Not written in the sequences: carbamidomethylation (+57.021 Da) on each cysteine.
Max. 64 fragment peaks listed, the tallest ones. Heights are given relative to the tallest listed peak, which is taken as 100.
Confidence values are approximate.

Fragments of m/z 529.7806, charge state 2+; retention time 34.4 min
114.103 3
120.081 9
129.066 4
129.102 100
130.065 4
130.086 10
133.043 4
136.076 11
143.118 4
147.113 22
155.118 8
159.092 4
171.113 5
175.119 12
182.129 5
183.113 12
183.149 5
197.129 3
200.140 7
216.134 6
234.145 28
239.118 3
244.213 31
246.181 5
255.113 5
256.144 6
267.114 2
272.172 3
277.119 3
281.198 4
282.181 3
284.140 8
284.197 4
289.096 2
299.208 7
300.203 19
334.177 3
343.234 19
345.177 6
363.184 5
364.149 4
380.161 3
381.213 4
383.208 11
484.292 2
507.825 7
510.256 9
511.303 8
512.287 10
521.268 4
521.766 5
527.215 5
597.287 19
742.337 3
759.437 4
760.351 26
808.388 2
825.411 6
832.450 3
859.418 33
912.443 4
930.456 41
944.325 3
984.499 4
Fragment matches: 147.113 y1, 234.145 y2, 363.184 y3, 510.256 y4, 597.287 y5, 760.351 y6, 859.418 y7, 930.456 y8, 200.140 b2, 299.208 b3, 825.411 b7, 912.443 b8, 129.102 y1-H2O, 130.086 y1-NH3, 216.134 y2-H2O, 345.177 y3-H2O, 742.337 y6-H2O, 182.129 b2-H2O, 183.113 b2-NH3, 281.198 b3-H2O, 282.181 b3-NH3, 808.388 b7-NH3, 521.268 precursor-NH3^2, 143.118 int(AV-CO), 171.113 int(AV), 277.119 int(FE), 334.177 int(AVY), 364.149 int(SFE), 527.215 int(YSFE), 120.081 imm F, 136.076 imm Y, 521.766 precursor-NH3^2 iso1
Suggested sequence: KAVYSFESK, probability 0.99
Calculated mass: 1057.5444 Da | Precursor error: +2.1 ppm | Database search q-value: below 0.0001

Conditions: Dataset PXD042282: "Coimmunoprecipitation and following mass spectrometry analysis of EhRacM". Species: Entamoeba histolytica HM-1:IMSS. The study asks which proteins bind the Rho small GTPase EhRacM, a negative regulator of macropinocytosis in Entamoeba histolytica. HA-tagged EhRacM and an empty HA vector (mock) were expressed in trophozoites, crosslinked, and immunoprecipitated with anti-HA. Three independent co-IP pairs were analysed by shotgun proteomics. Experimental condition: strain: HM-1:IMSS; material: trophozoites; genotype: empty vector (pEhEx-HA mock); treatment: DSP crosslinking; medium: BIS medium; extract: anti-HA co-immunoprecipitation eluate. The sample was digested using trypsin. Source instrument: Orbitrap Fusion Lumos.